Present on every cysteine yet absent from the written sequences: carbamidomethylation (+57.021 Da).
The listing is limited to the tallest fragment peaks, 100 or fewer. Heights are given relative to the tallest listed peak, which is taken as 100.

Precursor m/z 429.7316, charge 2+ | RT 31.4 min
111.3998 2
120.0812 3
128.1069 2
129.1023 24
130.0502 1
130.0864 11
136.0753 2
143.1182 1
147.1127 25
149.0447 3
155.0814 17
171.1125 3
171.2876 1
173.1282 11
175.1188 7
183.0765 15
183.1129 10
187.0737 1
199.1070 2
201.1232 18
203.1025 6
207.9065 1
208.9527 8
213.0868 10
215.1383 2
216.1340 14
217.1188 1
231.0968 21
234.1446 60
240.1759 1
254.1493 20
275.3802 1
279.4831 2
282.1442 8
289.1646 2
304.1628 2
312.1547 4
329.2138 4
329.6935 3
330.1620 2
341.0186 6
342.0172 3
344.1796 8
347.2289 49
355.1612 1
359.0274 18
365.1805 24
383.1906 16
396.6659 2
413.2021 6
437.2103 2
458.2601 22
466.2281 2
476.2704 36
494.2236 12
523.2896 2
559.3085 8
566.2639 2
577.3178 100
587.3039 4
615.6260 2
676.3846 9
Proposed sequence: (pyro)-QAVTELSK
Reliability: almost certain, 99%
Not ruled out: -
Modified residues: cyclisation to pyroglutamate on the N-terminus
Monoisotopic mass: 857.4494 Da
Precursor error: -0.9 ppm
Explained intensity: 86%
Bond coverage: 6 of 7
From protein: RNA polymerase II-associated protein 3 (RPAP3, Q9H6T3)
Organism: Homo sapiens
Order not shown by the fragments: Q1-A2
Annotated peaks: 129.1023 is y1-H2O | 130.0864 is y1-NH3 | 143.1182 is internal-AV-CO | 147.1127 is y1 | 155.0814 is a2 | 171.1125 is internal-AV | 173.1282 is internal-VT-CO | 183.0765 is b2 | 183.1129 is internal-VT-H2O | 201.1232 is internal-VT | 203.1025 is internal-TE-CO | 213.0868 is internal-TE-H2O | 216.1340 is y2-H2O | 217.1188 is y2-NH3 | 231.0968 is internal-TE | 234.1446 is y2 | 254.1493 is a3 | 282.1442 is b3 | 289.1646 is y5++ | 329.2138 is y3-H2O | 329.6935 is y6-H2O++ | 344.1796 is internal-TEL | 347.2289 is y3 | 365.1805 is b4-H2O | 383.1906 is b4 | 458.2601 is y4-H2O | 476.2704 is y4 | 494.2236 is b5-H2O | 559.3085 is y5-H2O | 577.3178 is y5 | 676.3846 is y6

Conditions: Source organism: Homo sapiens. Proteins were cut into peptides with trypsin. Fragmentation was done with HCD.